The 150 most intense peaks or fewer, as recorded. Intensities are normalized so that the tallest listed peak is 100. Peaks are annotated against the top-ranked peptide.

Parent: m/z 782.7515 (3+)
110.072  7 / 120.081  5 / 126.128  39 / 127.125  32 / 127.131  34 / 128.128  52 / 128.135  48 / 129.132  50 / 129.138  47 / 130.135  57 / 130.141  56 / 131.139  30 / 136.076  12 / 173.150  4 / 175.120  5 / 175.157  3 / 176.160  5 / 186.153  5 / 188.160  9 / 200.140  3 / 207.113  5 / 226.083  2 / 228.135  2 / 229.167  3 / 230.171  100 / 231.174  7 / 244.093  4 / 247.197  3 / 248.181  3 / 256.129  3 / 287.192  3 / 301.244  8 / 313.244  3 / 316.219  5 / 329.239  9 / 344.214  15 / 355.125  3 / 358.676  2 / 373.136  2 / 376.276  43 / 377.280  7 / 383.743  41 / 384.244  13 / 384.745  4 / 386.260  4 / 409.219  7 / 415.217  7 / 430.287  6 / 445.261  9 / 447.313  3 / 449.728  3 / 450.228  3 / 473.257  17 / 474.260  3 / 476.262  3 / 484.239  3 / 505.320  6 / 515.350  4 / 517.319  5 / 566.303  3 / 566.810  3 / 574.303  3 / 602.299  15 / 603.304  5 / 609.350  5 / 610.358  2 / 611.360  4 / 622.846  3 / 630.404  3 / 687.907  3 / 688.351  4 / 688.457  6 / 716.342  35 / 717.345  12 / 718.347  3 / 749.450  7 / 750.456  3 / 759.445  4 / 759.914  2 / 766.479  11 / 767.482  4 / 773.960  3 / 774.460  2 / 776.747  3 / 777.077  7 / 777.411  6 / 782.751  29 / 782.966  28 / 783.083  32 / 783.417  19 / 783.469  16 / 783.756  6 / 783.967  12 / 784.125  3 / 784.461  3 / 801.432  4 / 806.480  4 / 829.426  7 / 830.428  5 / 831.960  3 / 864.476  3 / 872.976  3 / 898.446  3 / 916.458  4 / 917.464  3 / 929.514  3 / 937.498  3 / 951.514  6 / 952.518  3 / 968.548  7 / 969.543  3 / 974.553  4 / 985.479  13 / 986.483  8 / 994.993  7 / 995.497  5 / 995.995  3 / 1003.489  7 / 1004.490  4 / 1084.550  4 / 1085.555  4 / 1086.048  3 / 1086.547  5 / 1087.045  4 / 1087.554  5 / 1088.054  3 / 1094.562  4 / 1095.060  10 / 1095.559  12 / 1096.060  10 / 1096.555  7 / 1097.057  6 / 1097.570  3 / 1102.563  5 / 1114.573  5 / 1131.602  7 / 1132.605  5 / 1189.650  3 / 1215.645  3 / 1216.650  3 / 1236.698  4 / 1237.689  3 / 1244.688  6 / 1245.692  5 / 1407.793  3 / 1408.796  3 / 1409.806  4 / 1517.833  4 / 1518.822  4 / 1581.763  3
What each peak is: [(376.276, "y1+"), (766.479, "y4+"), (383.743, "y4++"), (1131.602, "y7+"), (566.303, "y7++"), (1244.688, "y8+"), (622.846, "y8++"), (872.976, "y13++"), (937.498, "y14++"), (344.214, "b1+"), (473.257, "b2+"), (602.299, "b3+"), (716.342, "b4+"), (829.426, "b5+"), (916.458, "b6+"), (1003.489, "b7+"), (1102.563, "b8+"), (1215.645, "b9+"), (515.350, "y2-NH3+"), (749.450, "y4-NH3+"), (864.476, "y5-NH3+"), (951.514, "y6-NH3+"), (476.262, "y6-NH3++"), (1114.573, "y7-NH3+"), (898.446, "b6-H2O+"), (985.479, "b7-H2O+"), (1084.550, "b8-H2O+"), (316.219, "a1+"), (445.261, "a2+"), (574.303, "a3+"), (688.351, "a4+"), (801.432, "a5+"), (776.747, "parent-H2O+++"), (777.077, "parent-NH3+++"), (782.751, "parent+++"), (200.140, "int. NI-CO"), (226.083, "int. EN-H2O"), (228.135, "int. NI"), (244.093, "int. EN"), (355.125, "int. Q(+0.98)EN-H2O"), (373.136, "int. Q(+0.98)EN"), (120.081, "imm F"), (136.076, "imm Y"), (230.171, "cleaved tag"), (126.128, "tag reporter"), (127.125, "tag reporter"), (127.131, "tag reporter"), (128.128, "tag reporter"), (128.135, "tag reporter"), (129.132, "tag reporter"), (129.138, "tag reporter"), (130.135, "tag reporter"), (130.141, "tag reporter"), (131.139, "tag reporter"), (231.174, "cleaved tag iso1"), (377.280, "y1+ iso1"), (384.244, "y4++ iso1"), (384.745, "y4++ iso2"), (474.260, "b2+ iso1"), (603.304, "b3+ iso1"), (717.345, "b4+ iso1"), (718.347, "b4+ iso2"), (750.456, "y4-NH3+ iso1"), (767.482, "y4+ iso1"), (777.411, "parent-NH3+++ iso1"), (783.083, "parent+++ iso1"), (783.417, "parent+++ iso2"), (783.756, "parent+++ iso3"), (830.428, "b5+ iso1"), (917.464, "b6+ iso1"), (952.518, "y6-NH3+ iso1"), (986.483, "b7-H2O+ iso1"), (1004.490, "b7+ iso1"), (1085.555, "b8-H2O+ iso1"), (1132.605, "y7+ iso1"), (1216.650, "b9+ iso1"), (1245.692, "y8+ iso1")]
Ranking:
1. (+229.16)-NQ(+0.98)ENISSVLYSDSFRK(+229.16) | 0.95
PTMs: a TMT 6/10/11-plex tag on the N-terminus, deamidation on Q2 and a TMT 6/10/11-plex tag on K16 | Elemental formula: C97[13C]8H166N24[15N]2O34 | Monoisotopic mass: 2345.2269 Da | Mass error: +2.5 ppm | Matched intensity: 75% | Bond coverage: 11 of 15 | Measured neutral mass: 2345.233 Da | Residues whose order the peaks leave open: Y10-D12, S13-R15

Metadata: This sample is of Mus musculus origin. Recorded for this sample: strain: C57BL/6 background; material: tibialis anterior muscle; health: mixed: healthy and Duchenne muscular dystrophy models; time: 80 weeks of age; multiplexed genotypes: wild type, mdx, mdx52 (3 mice each); fraction: IEF fraction 56. The peptides result from digestion with trypsin. These are HCD spectra acquired on Q Exactive.